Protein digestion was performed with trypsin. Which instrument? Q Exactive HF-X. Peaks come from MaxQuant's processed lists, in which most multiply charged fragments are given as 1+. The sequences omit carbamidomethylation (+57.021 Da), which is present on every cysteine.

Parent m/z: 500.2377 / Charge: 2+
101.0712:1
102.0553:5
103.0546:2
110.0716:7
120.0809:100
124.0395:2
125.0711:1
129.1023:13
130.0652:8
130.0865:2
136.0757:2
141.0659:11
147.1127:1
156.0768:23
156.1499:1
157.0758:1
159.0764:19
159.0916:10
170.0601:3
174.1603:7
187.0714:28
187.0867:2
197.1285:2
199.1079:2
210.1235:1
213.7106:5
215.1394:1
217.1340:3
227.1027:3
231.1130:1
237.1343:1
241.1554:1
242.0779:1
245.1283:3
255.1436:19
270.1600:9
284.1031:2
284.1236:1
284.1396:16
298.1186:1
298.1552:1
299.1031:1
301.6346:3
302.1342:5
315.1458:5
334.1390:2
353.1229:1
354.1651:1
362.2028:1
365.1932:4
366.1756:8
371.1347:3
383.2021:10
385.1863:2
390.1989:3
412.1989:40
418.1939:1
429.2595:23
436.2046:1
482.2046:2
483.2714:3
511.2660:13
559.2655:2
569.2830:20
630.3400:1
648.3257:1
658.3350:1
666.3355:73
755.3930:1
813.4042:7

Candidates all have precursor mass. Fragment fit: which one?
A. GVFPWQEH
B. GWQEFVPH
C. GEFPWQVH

C

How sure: 99%
Fragment matches:
101.07 → imm(Q)
102.06 → imm(E)
110.07 → imm(H)
120.08 → imm(F)
156.08 → y1
159.08 → a2
159.09 → imm(W)
187.07 → b2
217.13 → int(FP-CO)
237.13 → y2-H2O
245.13 → int(FP)
255.14 → y2
284.14 → int(PW)
315.15 → int(WQ)
334.14 → b3
365.19 → y3-H2O
366.18 → y3-NH3
383.20 → y3
412.20 → int(PWQ)
511.27 → int(PWQV)
559.27 → int(FPWQ)
569.28 → y4
666.34 → y5
813.40 → y6